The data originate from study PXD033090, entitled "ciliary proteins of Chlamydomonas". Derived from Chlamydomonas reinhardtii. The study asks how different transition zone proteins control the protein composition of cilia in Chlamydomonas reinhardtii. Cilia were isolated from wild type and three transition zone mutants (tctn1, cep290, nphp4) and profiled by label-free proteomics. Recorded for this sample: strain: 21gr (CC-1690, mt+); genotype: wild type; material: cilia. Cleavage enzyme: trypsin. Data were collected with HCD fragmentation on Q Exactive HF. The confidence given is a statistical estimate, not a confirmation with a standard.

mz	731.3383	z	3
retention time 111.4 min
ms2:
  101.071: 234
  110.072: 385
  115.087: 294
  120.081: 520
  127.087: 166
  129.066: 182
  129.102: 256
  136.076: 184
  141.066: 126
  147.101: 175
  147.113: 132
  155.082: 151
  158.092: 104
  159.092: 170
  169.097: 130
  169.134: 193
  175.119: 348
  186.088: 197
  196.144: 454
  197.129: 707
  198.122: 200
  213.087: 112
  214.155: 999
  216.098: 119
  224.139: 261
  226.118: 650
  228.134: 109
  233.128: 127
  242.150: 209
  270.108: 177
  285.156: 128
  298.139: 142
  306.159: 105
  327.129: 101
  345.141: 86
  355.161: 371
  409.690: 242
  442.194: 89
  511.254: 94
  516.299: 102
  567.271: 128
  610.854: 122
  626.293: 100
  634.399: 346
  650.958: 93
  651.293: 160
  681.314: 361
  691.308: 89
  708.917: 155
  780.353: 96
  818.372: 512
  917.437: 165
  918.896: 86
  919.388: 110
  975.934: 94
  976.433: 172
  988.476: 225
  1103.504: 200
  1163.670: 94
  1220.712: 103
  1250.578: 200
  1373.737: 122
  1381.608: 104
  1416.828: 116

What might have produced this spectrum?
QLPQESQMFDAVHNNFMR, 99%

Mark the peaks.
101.07 -> a1 | 110.07 -> imm. H | 120.08 -> imm. F | 158.09 -> y1-NH3 | 175.12 -> y1 | 198.12 -> int(PQ-CO) | 214.16 -> a2 | 216.10 -> int(SQ) | 224.14 -> b2-H2O | 226.12 -> int(PQ) | 242.15 -> b2 | 306.16 -> y2 | 327.13 -> int(QES-H2O) | 345.14 -> int(QES) | 355.16 -> int(PQE) | 409.69 -> y6++ | 442.19 -> int(PQES) | 567.27 -> y4 | 650.96 -> y16+++ | 651.29 -> y16+++ iso1 | 681.31 -> y5 | 691.31 -> y11++ | 818.37 -> y6 | 917.44 -> y7 | 918.90 -> y15-NH3++ | 975.93 -> y16++ | 976.43 -> y16++ iso1 | 988.48 -> y8 | 1103.50 -> y9 | 1250.58 -> y10 | 1381.61 -> y11